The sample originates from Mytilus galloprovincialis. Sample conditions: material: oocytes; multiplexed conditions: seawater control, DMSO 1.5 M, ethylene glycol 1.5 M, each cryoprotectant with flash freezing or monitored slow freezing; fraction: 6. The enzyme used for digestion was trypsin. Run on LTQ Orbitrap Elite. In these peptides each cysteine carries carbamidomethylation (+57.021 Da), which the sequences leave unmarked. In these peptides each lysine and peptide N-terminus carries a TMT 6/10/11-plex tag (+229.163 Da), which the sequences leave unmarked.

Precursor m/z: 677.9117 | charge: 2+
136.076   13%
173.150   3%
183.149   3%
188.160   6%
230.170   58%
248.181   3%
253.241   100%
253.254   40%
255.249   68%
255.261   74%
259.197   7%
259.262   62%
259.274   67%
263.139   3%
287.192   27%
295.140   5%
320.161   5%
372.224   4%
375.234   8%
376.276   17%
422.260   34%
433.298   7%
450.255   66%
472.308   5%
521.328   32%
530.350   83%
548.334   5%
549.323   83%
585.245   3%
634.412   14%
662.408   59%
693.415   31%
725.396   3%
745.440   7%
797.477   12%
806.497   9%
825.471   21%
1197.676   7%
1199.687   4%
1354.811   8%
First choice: GYVIYPGK, confident, 99%
Mods: only the fixed ones
Chemical formula: C60[13C]8H105N11[15N]2O15
Explained intensity: 55%
Protein match: Alanine--glyoxylate aminotransferase (MGAL_10B063802, A0A8B6CXJ2)
Protein's organism: Mytilus galloprovincialis
Measured neutral mass: 1353.809 Da
Fragment ions: [(136.076, "Y immonium"), (230.170, "tag ion"), (259.197, "a1"), (263.139, "int(YV)"), (287.192, "b1"), (376.276, "y1"), (422.260, "a2"), (433.298, "y2"), (450.255, "b2"), (521.328, "a3"), (530.350, "y3"), (549.323, "b3"), (634.412, "a4"), (662.408, "b4"), (693.415, "y4"), (797.477, "a5"), (806.497, "y5"), (825.471, "b5"), (1354.811, "precursor")]